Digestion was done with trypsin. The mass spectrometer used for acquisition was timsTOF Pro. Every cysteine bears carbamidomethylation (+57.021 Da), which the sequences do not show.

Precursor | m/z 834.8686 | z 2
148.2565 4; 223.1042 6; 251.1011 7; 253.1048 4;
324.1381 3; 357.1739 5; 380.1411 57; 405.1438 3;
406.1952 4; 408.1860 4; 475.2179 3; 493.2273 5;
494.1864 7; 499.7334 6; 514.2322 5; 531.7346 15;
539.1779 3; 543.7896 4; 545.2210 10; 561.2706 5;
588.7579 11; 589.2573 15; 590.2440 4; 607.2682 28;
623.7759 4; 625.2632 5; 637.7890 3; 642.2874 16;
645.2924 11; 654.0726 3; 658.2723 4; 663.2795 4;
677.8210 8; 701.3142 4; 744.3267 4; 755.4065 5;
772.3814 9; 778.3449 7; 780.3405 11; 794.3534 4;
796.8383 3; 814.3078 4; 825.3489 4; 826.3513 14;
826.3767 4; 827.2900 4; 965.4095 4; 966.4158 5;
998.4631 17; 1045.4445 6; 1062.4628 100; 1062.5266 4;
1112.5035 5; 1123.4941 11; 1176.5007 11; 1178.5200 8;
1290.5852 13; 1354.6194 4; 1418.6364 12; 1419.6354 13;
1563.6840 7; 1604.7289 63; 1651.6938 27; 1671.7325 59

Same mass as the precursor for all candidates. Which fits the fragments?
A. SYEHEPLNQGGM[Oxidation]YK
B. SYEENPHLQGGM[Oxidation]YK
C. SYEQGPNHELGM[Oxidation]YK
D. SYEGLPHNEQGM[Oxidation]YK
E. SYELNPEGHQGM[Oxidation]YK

E - SYELNPEGHQGM[Oxidation]YK. b and y ions that find a matching peak: 5 for A, 5 for B, 5 for C, 6 for D and 13 for E.

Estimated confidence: confident
Matched peaks: a2 (223.10) | b2 (251.10) | internal ELN (357.17) | b3 (380.14) | internal YEL (406.20) | b4-H2O (475.22) | b4 (493.23) | y9-CH4SO(2+) (499.73) | y4 (514.23) | y9(2+) (531.73) | y10(2+) (588.76) | b5-H2O (589.26) | b5-NH3 (590.24) | b5 (607.27) | y5-NH3 (625.26) | y5 (642.29) | y11(2+) (645.29) | precursor-NH3(2+) (826.35) | y8 (965.41) | y8 13C (966.42) | y9-CH4SO (998.46) | y9-NH3 (1045.44) | y9 (1062.46) | y10-CH4SO (1112.50) | y10 (1176.50) | y12 (1418.64) | y12 13C (1419.64) | y13-H2O (1563.68)